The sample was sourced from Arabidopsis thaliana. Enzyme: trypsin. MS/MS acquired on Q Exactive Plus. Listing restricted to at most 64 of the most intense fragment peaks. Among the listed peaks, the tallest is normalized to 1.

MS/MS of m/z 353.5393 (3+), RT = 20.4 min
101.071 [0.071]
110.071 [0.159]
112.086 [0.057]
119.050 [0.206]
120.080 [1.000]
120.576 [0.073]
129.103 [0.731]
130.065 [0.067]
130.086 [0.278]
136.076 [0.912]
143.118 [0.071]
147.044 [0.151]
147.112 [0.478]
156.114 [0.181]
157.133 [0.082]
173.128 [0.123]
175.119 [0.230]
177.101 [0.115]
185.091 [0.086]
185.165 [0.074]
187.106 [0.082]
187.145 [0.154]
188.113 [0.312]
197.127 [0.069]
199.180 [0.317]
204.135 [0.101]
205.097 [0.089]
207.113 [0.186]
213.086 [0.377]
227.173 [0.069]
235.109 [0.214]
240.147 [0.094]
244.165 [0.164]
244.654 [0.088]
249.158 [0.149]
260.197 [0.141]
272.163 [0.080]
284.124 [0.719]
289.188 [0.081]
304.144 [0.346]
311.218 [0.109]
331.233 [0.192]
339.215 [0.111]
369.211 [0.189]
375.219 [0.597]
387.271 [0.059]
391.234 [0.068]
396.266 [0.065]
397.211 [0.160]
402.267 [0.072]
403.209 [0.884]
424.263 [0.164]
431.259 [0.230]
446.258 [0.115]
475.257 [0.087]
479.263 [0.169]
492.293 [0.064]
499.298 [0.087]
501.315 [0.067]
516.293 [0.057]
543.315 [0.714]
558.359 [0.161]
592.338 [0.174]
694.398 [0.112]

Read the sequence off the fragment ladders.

The neutral mass is 1057.596 Da for the 3+ precursor at m/z 353.5393.

With water plus a proton (19.018) as the starting point, the y ladder from the C-terminus reads:
y1 147.112: +128.094 = K
y2 260.197: +113.085 = L/I
y3 331.233: +71.036 = A
y4 446.258: +115.025 = D
y5 543.315: +97.057 = P
Delta (MH+ - last y): 515.29 = residues left unassigned

Here is the b series, read from the N-terminus and starting from a proton (1.007):
b2 304.144: +303.137 = tentatively M(+15.99) + R, order unknown
b3 403.209: +99.065 = V
b4 516.293: +113.084 = L/I

That gives <gap 303.137>VLPDALK; these steps do not settle the rest. Mass does not tell L from I, so L stands for either.

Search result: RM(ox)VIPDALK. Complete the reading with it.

303.137: RM(ox), 303.137 by calculation
Calculated mass 1057.595 Da; observed 1057.596 Da.

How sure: 99%
Assignments: 403.21 is b3, 129.10 is y1-H2O, 284.12 is internal-PDA, 543.32 is y5, 375.22 is a3, 147.11 is y1, 304.14 is b2, 130.09 is y1-NH3, 331.23 is y3, 260.20 is y2, 446.26 is y4, 339.22 is b3-CH4SO, 240.15 is b2-CH4SO, 272.16 is y5 2+, 112.09 is immonium R-NH3, 516.29 is b4